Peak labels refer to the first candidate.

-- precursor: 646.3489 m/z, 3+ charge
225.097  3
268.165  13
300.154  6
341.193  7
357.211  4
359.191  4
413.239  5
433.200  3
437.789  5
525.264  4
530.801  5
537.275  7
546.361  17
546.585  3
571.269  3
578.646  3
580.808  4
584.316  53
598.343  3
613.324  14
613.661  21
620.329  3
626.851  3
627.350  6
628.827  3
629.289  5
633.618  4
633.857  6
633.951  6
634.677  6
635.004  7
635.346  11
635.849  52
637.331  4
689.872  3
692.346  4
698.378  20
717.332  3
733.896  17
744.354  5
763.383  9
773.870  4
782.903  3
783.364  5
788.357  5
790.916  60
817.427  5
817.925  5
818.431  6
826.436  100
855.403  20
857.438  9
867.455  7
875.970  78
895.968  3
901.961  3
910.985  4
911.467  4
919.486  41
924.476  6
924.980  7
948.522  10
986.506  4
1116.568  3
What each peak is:
y5 546.36
y8++ +KTV 437.79
y11++ +NYD 633.86
y12++ +E 698.38
y13++ +A 733.90
y14++ +N 790.92
y15++ +A 826.44
y16++ +V 875.97
y16+++ 584.32
y17++ +S 919.49
y17+++ 613.32
b4 357.21
b17++ 895.97
y15-H2O++ 817.43
y15-NH3++ 817.93
y16-NH3++ 867.46
b3-H2O 268.17
b6-NH3 525.26
internal TVAS 359.19
y17+++ isotope 613.66
y15-NH3++ isotope 818.43
Top hit: VSVANAENYDKTVASLKK 0.99
Calculated monoisotopic mass: 1936.0266 Da; Intensity explained: 64%; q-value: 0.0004; Observed mass: 1936.025 Da; Residues whose order the peaks leave open: N8-D10, K11-V13, A14-K17

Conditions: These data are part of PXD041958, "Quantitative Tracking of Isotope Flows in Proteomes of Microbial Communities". Recorded for this sample: organism: acid mine drainage microbial community; material: biofilm; time: time point 0; setting: laboratory bioreactor, 40 °C, aerobic. Cleavage enzyme: trypsin. Fragmentation by CID; spectra measured on LTQ Orbitrap Velos.